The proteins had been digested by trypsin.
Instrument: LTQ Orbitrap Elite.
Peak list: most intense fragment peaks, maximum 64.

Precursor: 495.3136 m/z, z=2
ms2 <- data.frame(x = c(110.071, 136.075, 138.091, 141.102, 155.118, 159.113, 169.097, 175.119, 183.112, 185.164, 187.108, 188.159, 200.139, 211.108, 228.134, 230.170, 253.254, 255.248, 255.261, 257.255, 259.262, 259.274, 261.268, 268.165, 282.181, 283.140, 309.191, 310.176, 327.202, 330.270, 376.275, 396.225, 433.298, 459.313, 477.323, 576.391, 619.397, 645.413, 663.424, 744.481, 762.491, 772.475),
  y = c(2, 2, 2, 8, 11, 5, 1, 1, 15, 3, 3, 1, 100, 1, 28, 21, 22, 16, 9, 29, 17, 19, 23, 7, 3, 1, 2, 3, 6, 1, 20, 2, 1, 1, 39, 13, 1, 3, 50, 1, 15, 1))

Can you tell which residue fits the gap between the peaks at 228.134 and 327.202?
The gap equals 99.068 and corresponds to valine (V), which has a residue mass of 99.068.

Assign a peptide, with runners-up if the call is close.
* NLVSVTK(tmt) [confident]

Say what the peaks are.
internal-VS-28 at 159.113, internal-VS-18 at 169.097, internal-VS at 187.108, a2 at 200.139, b2-17 at 211.108, b2 at 228.134, intact tag at 230.170, b3-18 at 309.191, b3-17 at 310.176, b3 at 327.202, y1 at 376.275, b4-18 at 396.225, y2-18 at 459.313, y2 at 477.323, y3 at 576.391, y4-18 at 645.413, y4 at 663.424, y5-18 at 744.481, y5 at 762.491

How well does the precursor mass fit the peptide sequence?
Referenced to the computed m/z of 495.3133, the error is +0.7 ppm.

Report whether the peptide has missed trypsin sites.
The peptide contains none.